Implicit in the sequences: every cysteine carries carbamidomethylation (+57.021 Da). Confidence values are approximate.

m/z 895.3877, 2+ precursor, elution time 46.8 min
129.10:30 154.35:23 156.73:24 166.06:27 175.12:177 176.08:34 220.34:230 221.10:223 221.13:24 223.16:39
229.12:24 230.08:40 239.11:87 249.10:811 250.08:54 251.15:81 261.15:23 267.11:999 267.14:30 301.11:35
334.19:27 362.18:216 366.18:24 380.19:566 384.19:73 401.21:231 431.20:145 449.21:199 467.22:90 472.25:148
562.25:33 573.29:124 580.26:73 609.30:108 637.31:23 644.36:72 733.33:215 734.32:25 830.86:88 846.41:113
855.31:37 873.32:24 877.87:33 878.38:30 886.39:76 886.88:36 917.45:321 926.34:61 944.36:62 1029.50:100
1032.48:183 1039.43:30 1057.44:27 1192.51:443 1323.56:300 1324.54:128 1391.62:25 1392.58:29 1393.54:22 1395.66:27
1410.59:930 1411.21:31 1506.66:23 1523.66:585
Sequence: EHLSMCDALCTAPER
Chance of being right: 99%
Modifications: only the fixed ones | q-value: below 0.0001 | Protein: PDZ and LIM domain protein Zasp (Zasp52, A1ZA47) | Location: 1026-1040 | Species: Drosophila melanogaster | Precursor neutral mass: 1788.761 Da | Residues whose order the peaks leave open: P13-E14
Annotated peaks:
267.11 b2
1410.59 y12
249.10 b2-H2O
1523.66 y13
380.19 b3
1192.51 y10
917.45 y8
1323.56 y11
401.21 y3
362.18 b3-H2O
733.33 y6
449.21 b4-H2O
1032.48 y9
175.12 y1
472.25 y4
573.29 y5
846.41 y7
467.22 b4
830.86 y14++
239.11 a2
251.15 internal HL
384.19 y3-NH3
580.26 b5-H2O
944.36 b8
926.34 b8-H2O
223.16 internal HL-CO
855.31 b7-H2O
886.88 precursor-NH3++
1039.43 b9-H2O
1392.58 y12-H2O
1057.44 b9
873.32 b7

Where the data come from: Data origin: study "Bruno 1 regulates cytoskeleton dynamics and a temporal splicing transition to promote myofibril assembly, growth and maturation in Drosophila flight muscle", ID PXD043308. In terms of species, the sample is from Drosophila melanogaster. The proteins had been digested by trypsin. MS instrument: Q Exactive HF | fragmentation: HCD.